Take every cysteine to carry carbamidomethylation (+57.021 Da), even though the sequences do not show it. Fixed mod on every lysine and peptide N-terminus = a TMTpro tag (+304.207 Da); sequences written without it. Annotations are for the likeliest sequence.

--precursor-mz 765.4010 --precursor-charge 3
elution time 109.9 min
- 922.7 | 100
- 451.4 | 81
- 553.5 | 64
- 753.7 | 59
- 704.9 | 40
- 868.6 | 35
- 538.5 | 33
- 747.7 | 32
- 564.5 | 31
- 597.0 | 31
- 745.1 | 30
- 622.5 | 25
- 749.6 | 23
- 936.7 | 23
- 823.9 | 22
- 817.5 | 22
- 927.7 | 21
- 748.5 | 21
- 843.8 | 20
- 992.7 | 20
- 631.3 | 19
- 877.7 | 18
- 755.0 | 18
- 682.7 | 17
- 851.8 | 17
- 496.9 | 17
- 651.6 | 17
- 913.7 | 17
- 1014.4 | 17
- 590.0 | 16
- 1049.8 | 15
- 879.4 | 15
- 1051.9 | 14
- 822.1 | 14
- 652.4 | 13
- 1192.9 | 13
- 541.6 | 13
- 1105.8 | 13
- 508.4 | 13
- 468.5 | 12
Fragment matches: 451.4 [y1 +K], 538.5 [y2 +S], 868.6 [y5 +TDN], 508.4 [y6(2+) +F], 651.6 [b3 +GEC], 877.7 [b5 +LL], 992.7 [b6 +D], 1105.8 [b7 +L], 553.5 [b7(2+)], 1192.9 [b8 +S], 597.0 [b8(2+)], 822.1 [b12(2+)], 879.4 [b13(2+) +N], 922.7 [b14(2+) +S], 749.6 [y4-H2O], 704.9 [b10-H2O(2+)], 913.7 [b14-H2O(2+)]
Plausible peptides:
1. GECLLDLSSFTDNSK (99%)
PTMs: only the fixed ones
Monoisotopic mass: 2293.1757 Da
Precursor mass error: +2.4 ppm
Share of listed intensity explained: 52%
Backbone bonds with an ion: 10 of 14
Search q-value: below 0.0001
Taxon: Homo sapiens

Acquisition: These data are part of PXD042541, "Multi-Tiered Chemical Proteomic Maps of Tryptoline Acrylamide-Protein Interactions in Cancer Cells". Sample: Homo sapiens. Recorded for this sample: strain: Ramos; material: cells. The sample was digested using trypsin. Acquired with CID fragmentation. Low-resolution MS/MS; allow 0.5 m/z on fragment masses.